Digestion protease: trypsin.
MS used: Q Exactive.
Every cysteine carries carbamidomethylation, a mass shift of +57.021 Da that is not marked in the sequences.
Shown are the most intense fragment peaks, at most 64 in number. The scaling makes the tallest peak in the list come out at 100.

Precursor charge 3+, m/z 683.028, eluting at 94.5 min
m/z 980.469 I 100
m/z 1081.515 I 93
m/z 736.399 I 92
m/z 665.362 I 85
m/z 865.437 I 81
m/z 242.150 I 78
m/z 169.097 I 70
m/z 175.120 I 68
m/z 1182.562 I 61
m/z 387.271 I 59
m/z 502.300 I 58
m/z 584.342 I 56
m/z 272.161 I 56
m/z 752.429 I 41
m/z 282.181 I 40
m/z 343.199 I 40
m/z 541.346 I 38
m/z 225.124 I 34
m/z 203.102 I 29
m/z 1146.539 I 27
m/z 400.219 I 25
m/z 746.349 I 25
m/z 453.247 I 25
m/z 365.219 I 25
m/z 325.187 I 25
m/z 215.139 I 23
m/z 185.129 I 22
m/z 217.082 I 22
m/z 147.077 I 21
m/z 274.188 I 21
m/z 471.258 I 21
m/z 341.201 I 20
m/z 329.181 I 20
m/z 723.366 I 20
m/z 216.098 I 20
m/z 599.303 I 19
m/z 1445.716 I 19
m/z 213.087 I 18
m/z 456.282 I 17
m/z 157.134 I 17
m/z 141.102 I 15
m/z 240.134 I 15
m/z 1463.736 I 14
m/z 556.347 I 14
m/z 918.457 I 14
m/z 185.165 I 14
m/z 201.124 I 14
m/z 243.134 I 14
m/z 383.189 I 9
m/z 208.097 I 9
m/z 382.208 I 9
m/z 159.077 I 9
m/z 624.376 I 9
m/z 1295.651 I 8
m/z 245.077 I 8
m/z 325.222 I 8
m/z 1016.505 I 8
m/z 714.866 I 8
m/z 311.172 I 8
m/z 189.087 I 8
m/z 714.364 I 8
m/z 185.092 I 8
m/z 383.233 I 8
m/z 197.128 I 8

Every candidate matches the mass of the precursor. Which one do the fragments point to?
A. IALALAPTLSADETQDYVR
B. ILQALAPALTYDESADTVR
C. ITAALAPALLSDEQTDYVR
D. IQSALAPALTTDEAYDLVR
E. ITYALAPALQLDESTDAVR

Pick D, IQSALAPALTTDEAYDLVR. In terms of matched b and y ions, the counts are 3 for A, 2 for B, 3 for C, 17 for D and 3 for E.

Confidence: 0.98
Assigned peaks: y1 (175.120) | y2 (274.188) | y3 (387.271) | y4 (502.300) | y5 (665.362) | y6 (736.399) | y7 (865.437) | y8 (980.469) | y9 (1081.515) | y10 (1182.562) | y11 (1295.651) | y13 (1463.736) | b2 (242.150) | b3 (329.181) | b4 (400.219) | b6 (584.342) | b8 (752.429) | y13-H2O (1445.716) | y13-H2O++ (723.366) | b2-NH3 (225.124) | b3-H2O (311.172) | b4-H2O (382.208) | b4-NH3 (383.189) | a6 (556.347) | AP-CO internal (141.102) | AL-CO internal (157.134) | SA internal (159.077) | AP internal (169.097) | TT-H2O internal (185.092) | AL internal (185.129) | TD-CO internal (189.087) | LT-H2O internal (197.128) | TT internal (203.102) | LT internal (215.139) | QS internal (216.098) | TD internal (217.082) | APA internal (240.134) | DE internal (245.077) | SAL internal (272.161) | LAP internal (282.181) | SALA internal (343.199) | PALTTD internal (599.303)